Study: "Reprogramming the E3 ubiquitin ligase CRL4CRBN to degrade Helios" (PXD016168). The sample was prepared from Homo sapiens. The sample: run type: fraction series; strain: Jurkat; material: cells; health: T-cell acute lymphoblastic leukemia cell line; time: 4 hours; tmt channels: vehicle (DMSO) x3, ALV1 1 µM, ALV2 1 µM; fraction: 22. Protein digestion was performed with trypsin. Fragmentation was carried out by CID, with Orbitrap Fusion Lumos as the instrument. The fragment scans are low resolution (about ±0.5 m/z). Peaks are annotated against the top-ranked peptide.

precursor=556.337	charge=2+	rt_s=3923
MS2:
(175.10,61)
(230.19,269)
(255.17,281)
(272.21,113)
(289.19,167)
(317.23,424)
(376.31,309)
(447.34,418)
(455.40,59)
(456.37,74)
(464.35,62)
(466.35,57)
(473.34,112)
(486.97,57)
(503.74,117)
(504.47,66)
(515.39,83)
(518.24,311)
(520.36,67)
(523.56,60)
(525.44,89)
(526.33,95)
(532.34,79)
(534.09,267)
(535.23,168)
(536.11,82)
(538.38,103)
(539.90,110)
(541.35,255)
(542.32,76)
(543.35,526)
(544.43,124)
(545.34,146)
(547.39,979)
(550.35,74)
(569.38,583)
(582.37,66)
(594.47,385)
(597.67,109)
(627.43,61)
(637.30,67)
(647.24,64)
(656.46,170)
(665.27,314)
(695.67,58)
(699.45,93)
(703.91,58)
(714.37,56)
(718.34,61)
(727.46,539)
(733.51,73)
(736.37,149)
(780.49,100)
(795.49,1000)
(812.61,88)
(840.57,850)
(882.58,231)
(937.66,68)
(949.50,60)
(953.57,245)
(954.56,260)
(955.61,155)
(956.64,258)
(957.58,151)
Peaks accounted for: 175.10: y1 | 272.21: y2 | 456.37: y4 | 569.38: y5 | 795.49: y7 | 317.23: b1 | 543.35: b3 | 656.46: b4 | 727.46: b5 | 840.57: b6 | 937.66: b7 | 255.17: y2-NH3 | 525.44: b3-H2O | 526.33: b3-NH3 | 289.19: a1 | 515.39: a3 | 699.45: a5 | 547.39: p-H2O 2+ | 544.43: b3 iso1
Interpretation: (tmt)-SPELALPR
Certainty: firm
Other candidates: -
Mods: a TMT 6/10/11-plex tag on the N-terminus | Molecular formula: C47[13C]4H87N12[15N]O14 | Share of listed intensity explained: 50% | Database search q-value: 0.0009 | Species: Homo sapiens | Neutral mass: 1110.659 Da